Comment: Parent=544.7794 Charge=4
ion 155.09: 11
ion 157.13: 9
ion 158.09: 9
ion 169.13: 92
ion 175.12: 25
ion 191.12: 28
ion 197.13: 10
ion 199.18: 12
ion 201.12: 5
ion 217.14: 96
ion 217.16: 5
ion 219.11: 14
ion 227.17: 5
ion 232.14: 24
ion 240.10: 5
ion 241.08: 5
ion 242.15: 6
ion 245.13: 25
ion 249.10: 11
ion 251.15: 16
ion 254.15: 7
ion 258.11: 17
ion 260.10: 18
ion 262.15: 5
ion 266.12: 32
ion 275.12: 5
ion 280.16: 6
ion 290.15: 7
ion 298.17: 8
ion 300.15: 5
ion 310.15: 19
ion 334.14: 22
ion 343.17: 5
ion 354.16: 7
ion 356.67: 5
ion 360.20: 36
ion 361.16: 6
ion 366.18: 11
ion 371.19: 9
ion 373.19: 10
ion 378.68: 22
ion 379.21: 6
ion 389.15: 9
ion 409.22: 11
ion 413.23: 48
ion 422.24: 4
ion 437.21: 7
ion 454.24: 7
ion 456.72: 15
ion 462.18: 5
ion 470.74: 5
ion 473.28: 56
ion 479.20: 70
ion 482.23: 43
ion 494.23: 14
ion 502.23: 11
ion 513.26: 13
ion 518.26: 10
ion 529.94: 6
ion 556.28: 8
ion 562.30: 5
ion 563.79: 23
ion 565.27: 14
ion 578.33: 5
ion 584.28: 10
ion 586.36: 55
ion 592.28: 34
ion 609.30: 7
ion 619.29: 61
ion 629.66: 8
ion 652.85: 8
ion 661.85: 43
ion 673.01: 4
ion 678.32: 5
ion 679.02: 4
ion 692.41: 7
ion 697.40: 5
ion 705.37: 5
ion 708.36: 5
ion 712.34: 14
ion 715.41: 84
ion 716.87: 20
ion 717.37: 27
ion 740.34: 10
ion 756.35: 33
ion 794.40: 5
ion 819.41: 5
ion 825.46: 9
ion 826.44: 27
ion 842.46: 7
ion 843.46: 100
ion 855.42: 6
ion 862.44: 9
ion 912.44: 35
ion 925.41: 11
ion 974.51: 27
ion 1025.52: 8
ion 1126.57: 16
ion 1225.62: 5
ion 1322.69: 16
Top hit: AAFADLHQPVTLGVHHGSYR
Posterior probability: 0.99
Competing matches: none found
PTMs: none
Calculated monoisotopic mass: 2175.0974 Da
Error: -4.1 ppm
Bond coverage: 12 of 19
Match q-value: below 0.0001
From protein: DUF3501 domain-containing protein (NITMOv2_4339, A0A0K2GIE2)
Location: 156-175
Order taken from the database: A1-F3, A4-L6, H7-Q8, G17-Y19
Assignments: 619.29 (y5); 482.23 (y4); 661.85 (y12(2+)); 912.44 (y8); 756.35 (y6); 717.37 (y13-NH3(2+)); 175.12 (y1); 563.79 (y10(2+)); 378.68 (y6(2+)); 334.14 (int(FAD)); 716.87 (y13-H2O(2+)); 310.15 (y5(2+)); 1322.69 (y12); 1126.57 (y10); 456.72 (y8(2+)); 494.23 (int(DLHQ)); 513.26 (y9(2+)); 366.18 (int(DLH)); 409.22 (y11(3+)); 158.09 (y1-NH3); 1025.52 (y9); 629.66 (y17(3+)); 652.85 (y12-H2O(2+)); 298.17 (int(PVT)); 437.21 (int(ADLH)); 290.15 (b3); 529.94 (y14(3+)); 280.16 (int(PVT-H2O)); 855.42 (y7); 300.15 (int(ADL)); 794.40 (y14(2+)); 262.15 (a3)

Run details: Organism(s): Nitrospira moscoviensis. Sample details: run type: fraction series; strain: M-1; genome: NZ_CP011801.1; material: cells; medium: NOB mineral salts medium with nitrite; setting: membrane bioreactor, steady state; extract: soluble protein fraction, high pH reversed-phase fractionated; fraction: high pH fraction 6. Digestion protease: trypsin. The experiment used Q Exactive as its mass spectrometer.